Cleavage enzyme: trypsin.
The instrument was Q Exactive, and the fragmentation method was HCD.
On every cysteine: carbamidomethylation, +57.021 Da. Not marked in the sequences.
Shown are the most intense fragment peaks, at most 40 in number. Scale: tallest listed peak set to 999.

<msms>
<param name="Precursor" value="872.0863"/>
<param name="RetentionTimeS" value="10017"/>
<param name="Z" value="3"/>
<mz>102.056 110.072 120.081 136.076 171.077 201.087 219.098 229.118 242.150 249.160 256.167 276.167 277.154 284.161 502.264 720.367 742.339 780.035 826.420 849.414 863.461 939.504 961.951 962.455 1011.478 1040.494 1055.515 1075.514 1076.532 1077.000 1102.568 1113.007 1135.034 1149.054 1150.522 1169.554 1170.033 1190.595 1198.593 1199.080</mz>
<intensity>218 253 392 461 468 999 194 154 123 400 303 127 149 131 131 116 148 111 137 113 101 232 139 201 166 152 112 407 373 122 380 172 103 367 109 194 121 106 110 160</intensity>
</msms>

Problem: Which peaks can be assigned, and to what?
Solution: imm(E) = 102.06 | imm(H) = 110.07 | imm(F) = 120.08 | imm(Y) = 136.08 | y2-H2O = 201.09 | y2 = 219.10 | internal VE = 229.12 | a2 = 249.16 | b2 = 277.15 | y22 3+ = 780.04 | b8 = 826.42 | b9 = 939.50 | b17 2+ = 961.95 | b17 2+ M+1 = 962.46 | b18 2+ = 1011.48 | y10 = 1055.52 | b20 2+ = 1075.51 | y20 2+ = 1077.00 | b10 = 1102.57 | b21 2+ = 1149.05 | y11 = 1169.55 | b22 2+ = 1198.59

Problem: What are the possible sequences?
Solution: YIANLGHGLYPDMNPEHVGAFVEA
Match confidence: near certain, 99%